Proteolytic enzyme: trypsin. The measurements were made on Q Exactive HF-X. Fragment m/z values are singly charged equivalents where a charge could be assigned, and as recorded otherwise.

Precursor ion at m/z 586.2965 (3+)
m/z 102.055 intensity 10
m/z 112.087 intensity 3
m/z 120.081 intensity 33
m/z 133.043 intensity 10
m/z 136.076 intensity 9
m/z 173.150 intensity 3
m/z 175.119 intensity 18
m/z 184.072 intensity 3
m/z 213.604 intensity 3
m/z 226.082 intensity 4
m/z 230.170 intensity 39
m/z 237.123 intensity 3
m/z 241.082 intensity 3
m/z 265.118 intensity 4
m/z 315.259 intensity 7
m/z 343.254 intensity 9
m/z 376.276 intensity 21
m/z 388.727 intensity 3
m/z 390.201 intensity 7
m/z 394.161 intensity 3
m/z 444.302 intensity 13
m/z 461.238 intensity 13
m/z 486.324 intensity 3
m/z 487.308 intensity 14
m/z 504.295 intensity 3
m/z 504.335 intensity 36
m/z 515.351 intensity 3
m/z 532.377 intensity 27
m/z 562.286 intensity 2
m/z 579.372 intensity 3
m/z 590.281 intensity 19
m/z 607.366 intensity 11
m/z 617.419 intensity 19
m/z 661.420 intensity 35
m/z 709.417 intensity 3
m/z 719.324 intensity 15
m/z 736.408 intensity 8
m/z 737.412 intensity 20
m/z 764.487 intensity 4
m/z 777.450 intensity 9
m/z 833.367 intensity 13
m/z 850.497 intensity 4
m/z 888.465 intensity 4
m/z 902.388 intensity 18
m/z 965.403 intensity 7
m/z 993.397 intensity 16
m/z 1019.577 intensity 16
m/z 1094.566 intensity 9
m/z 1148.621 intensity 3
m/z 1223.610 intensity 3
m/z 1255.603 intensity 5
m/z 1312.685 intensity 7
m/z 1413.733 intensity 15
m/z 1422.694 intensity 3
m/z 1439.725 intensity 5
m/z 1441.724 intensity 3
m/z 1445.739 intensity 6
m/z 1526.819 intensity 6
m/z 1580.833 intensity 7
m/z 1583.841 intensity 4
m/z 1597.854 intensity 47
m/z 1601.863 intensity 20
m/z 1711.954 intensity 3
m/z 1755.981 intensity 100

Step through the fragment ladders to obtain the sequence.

The 3+ precursor at m/z 586.2965 corresponds to a neutral mass of 1755.868 Da.

y ladder as read from the C-terminus, with water plus a proton (19.018) as the base:
y1 376.276: +357.258 = K(+229.16)
y2 504.335: +128.059 = Q
y3 617.419: +113.084 = L/I
y4 764.487: +147.068 = F
End of the y ladder to MH+: 992.39 = a gap, left open

Reading the b ions from the N-terminus, with a proton (1.007) as the start:
b1 390.201: +389.194 = C(+57.02) with the terminal +229.16
b2 461.238: +71.037 = A
b3 590.281: +129.043 = E
b4 719.324: +129.043 = E
b5 833.367: +114.043 = N
b6 993.397: +160.030 = C(+57.02)

Spectrum assigned to (tmt)-C(cam)AEENC(cam)FIQK(tmt) (calc. 1755.869 Da). The ladders do not distinguish L from I.

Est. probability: 99%
Interpreted peaks:
mz,ion
376.276,y1 +K(tmt)
504.335,y2 +Q
617.419,y3 +I
764.487,y4 +F
390.201,b1 +(tmt)-C(cam)
461.238,b2 +A
590.281,b3 +E
719.324,b4 +E
833.367,b5 +N
993.397,b6 +C(cam)
486.324,y2-H2O
487.308,y2-NH3
562.286,a3
965.403,a6
102.055,imm. E
120.081,imm. F
133.043,imm. C(cam)
230.170,intact tag